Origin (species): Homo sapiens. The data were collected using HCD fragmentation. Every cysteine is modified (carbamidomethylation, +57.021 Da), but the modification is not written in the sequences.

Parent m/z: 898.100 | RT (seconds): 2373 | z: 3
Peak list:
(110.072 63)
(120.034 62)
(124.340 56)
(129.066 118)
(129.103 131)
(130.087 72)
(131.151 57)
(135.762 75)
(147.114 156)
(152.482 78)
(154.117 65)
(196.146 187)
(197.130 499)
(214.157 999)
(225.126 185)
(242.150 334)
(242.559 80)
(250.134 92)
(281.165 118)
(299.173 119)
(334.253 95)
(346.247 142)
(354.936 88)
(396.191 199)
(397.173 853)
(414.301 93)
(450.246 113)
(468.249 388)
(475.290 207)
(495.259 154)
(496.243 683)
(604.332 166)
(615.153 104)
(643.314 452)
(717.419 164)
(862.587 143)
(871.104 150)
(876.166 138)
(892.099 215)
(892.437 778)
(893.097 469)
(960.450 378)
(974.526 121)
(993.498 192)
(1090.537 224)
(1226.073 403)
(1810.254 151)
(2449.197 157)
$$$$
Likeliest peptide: QIGDVFISHSQEETQEM[+15.9949]LEEAKK
Estimated confidence: 0.90
Modified residues: oxidation on M17
Chemical formula: C114H182N30O43S
Explained intensity: 65%
Backbone bonds with an ion: 9 of 22
Protein's organism: Homo sapiens
Neutral mass: 2691.278 Da
Marked peaks: 110.072 -> imm H, 129.103 -> y1-H2O+, 130.087 -> y1-NH3+, 147.114 -> y1+, 214.157 -> a2+, 225.126 -> b2-NH3+, 242.150 -> b2+, 281.165 -> b3-H2O+, 299.173 -> b3+, 346.247 -> y3+, 396.191 -> b4-H2O+, 397.173 -> b4-NH3+, 475.290 -> y4+, 495.259 -> b5-H2O+, 496.243 -> b5-NH3+, 604.332 -> y5+, 643.314 -> b6-NH3+, 717.419 -> y6+, 892.099 -> parent-H2O+++, 892.437 -> parent-NH3+++, 960.450 -> y16++, 993.498 -> y8+, 1226.073 -> y21++